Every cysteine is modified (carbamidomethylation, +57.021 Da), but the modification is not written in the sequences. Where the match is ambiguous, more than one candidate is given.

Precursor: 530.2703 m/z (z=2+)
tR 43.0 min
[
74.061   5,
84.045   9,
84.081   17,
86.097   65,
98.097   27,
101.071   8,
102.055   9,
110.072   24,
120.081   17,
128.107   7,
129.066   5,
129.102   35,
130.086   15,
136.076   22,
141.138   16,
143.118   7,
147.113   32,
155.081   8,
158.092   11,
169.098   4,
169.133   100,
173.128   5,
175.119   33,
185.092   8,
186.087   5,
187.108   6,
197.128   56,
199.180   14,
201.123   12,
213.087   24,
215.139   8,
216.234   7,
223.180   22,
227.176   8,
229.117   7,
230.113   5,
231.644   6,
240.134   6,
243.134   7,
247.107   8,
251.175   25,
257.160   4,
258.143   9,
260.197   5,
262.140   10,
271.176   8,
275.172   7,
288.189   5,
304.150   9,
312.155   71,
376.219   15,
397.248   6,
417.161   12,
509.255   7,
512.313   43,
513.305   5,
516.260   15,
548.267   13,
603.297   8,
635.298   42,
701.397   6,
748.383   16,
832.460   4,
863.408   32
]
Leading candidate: [Delta:H(2)C(2)]-VADISGDTQK
Confidence: 85%
Alternative assignments: anything else - 15%
Monoisotopic mass: 1058.5244 Da; Bonds covered: 7 of 9; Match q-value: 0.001; Protein match: Staphylococcal nuclease domain-containing protein 1 (Snd1, Q78PY7); Location: 504-513
Explained peaks: 74.061 imm. T; 84.045 imm. Q-NH3; 84.081 imm. K-NH3; 86.097 imm. L/I; 98.097 a1; 101.071 imm. Q; 129.102 y1-H2O; 130.086 y1-NH3; 147.113 y1; 169.133 a2; 173.128 IS-CO internal; 197.128 b2; 201.123 IS internal; 229.117 DI internal; 230.113 TQ internal; 257.160 y2-H2O; 258.143 y2-NH3; 275.172 y2; 312.155 b3; 376.219 y3; 548.267 y5; 635.298 y6; 748.383 y7; 863.408 y8

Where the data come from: Species of origin: Mus musculus. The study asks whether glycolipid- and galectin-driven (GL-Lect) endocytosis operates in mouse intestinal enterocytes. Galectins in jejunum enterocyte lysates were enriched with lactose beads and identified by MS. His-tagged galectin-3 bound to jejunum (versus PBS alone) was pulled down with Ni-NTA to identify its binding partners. The sample: strain: C57BL/6; material: jejunum enterocytes. The digestion used trypsin. Acquired with HCD fragmentation.